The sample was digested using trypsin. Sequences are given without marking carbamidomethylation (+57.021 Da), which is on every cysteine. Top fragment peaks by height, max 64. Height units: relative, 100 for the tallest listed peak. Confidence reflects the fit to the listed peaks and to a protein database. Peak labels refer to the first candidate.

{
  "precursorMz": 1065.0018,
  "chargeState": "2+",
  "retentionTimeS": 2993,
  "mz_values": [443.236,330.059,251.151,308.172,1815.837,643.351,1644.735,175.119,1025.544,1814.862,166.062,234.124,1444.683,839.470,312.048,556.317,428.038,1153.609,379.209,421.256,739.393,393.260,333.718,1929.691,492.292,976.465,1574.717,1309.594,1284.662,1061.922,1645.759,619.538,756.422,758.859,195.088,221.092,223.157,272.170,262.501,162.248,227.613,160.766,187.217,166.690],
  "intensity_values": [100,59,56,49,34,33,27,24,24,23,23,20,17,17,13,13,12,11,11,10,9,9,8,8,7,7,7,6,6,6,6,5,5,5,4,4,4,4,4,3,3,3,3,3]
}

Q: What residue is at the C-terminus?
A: Arginine, R.

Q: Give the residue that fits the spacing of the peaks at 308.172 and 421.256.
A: The spacing comes out at 113.084. That corresponds to leucine or isoleucine (L/I), residue mass 113.084.

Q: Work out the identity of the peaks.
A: y1 175.12 | y4 443.24 | y5 556.32 | y6 643.35 | b2 251.15 | b3 308.17 | b4 421.26 | b5 492.29 | y17-CH4SO 1814.86 | a2 223.16 | a4 393.26 | int. HG 195.09 | int. HGLA 379.21

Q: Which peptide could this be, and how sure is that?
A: IHGLAECM[+15.9949]QGEMISLPGNR
Confidence: 85%
Competing matches: IHGLAECMQGEM[+15.9949]ISLPGNR (15%)